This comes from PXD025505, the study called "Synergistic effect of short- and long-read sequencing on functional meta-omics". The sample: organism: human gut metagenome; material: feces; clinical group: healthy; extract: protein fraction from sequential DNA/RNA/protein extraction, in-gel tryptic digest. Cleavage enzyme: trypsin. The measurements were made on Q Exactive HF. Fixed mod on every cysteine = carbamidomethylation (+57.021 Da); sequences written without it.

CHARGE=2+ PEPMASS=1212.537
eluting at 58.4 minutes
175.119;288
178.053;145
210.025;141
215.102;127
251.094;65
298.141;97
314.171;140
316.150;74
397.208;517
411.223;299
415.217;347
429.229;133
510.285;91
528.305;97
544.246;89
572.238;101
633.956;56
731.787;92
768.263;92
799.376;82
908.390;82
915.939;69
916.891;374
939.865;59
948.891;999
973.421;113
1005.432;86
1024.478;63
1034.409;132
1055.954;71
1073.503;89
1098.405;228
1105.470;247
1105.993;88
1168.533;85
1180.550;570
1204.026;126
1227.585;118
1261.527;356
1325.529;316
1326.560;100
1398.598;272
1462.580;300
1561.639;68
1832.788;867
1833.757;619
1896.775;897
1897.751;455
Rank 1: VDVTLPSSYHGAVCGLCGNM(+15.99)DR
Est. probability: 0.90
Modifications: oxidation on M20 | Molecular formula: C99H158N30O35S3 | Monoisotopic mass: 2423.0668 Da | Share of listed intensity explained: 55% | Observed mass: 2423.059 Da | Order taken from the database: V1-D2, P6-Y9, G11-A12, C14-L16, C17-D21
Peak identities: 175.119 [y1] | 215.102 [b2] | 298.141 [DVT-H2O internal] | 314.171 [b3] | 316.150 [DVT internal] | 397.208 [b4-H2O] | 415.217 [b4] | 429.229 [DVTL internal] | 510.285 [b5-H2O] | 528.305 [b5] | 544.246 [y5-CH4SO] | 768.263 [y6] | 916.891 [y17-CH4SO++] | 948.891 [y17++] | 1005.432 [y18++] | 1034.409 [y9-CH4SO] | 1055.954 [y19++] | 1098.405 [y9] | 1204.026 [precursor-NH3++] | 1227.585 [b12] | 1325.529 [y12] | 1398.598 [y13-CH4SO] | 1462.580 [y13] | 1896.775 [y17]